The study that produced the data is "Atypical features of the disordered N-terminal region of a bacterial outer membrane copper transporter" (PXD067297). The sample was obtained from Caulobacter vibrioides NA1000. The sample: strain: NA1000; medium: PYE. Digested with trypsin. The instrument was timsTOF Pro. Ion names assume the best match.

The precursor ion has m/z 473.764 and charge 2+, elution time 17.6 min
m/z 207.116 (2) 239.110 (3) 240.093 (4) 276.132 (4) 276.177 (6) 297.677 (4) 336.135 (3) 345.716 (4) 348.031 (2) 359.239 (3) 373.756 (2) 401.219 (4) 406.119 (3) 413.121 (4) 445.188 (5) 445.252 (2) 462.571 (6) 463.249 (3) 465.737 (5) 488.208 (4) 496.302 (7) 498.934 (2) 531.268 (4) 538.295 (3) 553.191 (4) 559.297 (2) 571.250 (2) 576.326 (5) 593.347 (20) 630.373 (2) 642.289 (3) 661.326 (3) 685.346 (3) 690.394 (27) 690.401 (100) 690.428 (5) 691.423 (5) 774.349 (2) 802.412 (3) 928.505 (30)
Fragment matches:
y6 690.401
y5 593.347
y4 496.302
y5-NH3 576.326
y7-NH3^2+ 401.219
y3 359.239
b2-H2O 239.110
b6-NH3 642.289
Peptide call: QQPPHALR (0.98)
Mods: none | Molecular formula: C41H67N15O11 | Backbone bonds with an ion: 4 of 7 | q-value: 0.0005 | From protein: 3-hydroxybutyryl-CoA dehydratase (CCNA_02658, A0A0H3CCN9) | Position in protein: 206-213 | Species: Caulobacter vibrioides | Precursor neutral mass: 945.513 Da | Order taken from the database: A6-R8